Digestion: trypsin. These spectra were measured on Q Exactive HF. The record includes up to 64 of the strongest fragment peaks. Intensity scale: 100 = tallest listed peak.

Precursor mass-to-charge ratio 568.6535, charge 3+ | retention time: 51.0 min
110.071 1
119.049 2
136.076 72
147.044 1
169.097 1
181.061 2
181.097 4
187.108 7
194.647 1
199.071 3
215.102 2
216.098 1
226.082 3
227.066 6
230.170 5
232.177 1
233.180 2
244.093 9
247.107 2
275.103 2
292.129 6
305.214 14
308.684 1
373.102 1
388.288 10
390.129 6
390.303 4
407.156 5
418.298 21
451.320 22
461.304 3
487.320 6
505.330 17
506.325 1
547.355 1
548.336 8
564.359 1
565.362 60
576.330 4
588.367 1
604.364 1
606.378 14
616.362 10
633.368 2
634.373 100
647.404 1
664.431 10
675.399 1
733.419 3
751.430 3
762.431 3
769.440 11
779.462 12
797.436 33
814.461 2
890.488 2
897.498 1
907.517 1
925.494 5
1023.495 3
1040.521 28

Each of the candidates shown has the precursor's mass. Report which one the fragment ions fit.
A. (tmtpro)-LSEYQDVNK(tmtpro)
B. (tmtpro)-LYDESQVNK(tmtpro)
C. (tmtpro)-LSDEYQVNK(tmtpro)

A
b and y ions with a match: 11 for A, 5 for B and 6 for C.

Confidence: high
Annotation:
y1 +K(tmtpro) 451.32
y2 +N 565.36
y3 +V 664.43
y4 +D 779.46
y5 +Q 907.52
b1 +(tmtpro)-L 418.30
b2 +S 505.33
b3 +E 634.37
b4 +Y 797.44
b5 +Q 925.49
b6 +D 1040.52
y2-18 547.36
y2-17 548.34
y3-17 647.40
y4-17 762.43
y5-17 890.49
b2-18 487.32
b3-18 616.36
b6-17 1023.50
a1 390.30
a3 606.38
a4 769.44
a5 897.50
DV-28 internal 187.11
DV internal 215.10
QD-28 internal 216.10
QD internal 244.09
YQ internal 292.13
YQD internal 407.16
Imm-Y 136.08
intact tag 305.21